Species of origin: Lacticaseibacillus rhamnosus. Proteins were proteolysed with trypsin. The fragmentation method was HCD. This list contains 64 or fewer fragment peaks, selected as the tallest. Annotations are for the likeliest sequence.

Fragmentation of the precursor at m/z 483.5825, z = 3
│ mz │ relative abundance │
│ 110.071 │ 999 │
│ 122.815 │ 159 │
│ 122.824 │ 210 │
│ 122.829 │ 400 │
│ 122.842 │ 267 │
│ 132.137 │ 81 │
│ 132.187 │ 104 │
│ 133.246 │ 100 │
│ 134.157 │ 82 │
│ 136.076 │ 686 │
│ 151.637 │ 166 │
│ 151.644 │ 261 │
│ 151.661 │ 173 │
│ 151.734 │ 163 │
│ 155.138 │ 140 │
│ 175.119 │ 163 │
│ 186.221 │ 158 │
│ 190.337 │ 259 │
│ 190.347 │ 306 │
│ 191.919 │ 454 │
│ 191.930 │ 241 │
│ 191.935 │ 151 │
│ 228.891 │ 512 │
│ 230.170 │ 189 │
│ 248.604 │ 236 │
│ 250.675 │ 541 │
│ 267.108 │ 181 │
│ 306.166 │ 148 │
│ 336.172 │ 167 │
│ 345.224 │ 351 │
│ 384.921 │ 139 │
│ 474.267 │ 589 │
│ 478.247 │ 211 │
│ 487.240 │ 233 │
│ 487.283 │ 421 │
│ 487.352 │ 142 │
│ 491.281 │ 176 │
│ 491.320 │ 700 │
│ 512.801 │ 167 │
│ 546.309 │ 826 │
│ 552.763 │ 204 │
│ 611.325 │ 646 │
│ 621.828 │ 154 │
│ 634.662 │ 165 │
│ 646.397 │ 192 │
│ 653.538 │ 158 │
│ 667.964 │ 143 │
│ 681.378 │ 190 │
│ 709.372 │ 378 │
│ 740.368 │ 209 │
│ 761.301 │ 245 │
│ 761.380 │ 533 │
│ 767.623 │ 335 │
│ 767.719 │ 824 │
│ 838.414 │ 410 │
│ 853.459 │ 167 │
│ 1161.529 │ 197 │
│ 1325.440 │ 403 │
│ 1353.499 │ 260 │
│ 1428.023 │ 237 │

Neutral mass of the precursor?
The calculation (m/z − 1.00728) × 3 returns 1447.726 Da.

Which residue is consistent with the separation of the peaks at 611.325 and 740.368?
Subtraction gives 129.043, which matches the residue mass of glutamate (E) (129.043).

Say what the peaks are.
y1 +R = 175.119 | y3 +LG = 345.224 | y4 +E = 474.267 | y5 +H = 611.325 | y5++ = 306.166 | y6 +E = 740.368 | b3 +(+229.16)-STQ = 546.309 | b4 +Y = 709.372 | b5 +E = 838.414 | b7++ +HE = 552.763 | a4 = 681.378 | H immonium = 110.071 | Y immonium = 136.076 | intact tag = 230.170

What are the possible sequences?
(+229.16)-STQYEHELGR
Reliability: 99%

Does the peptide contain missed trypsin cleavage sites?
It has none.

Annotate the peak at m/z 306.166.
mz=306.166; ion=y5++; description=the last 5 residues (HELGR), charge 2+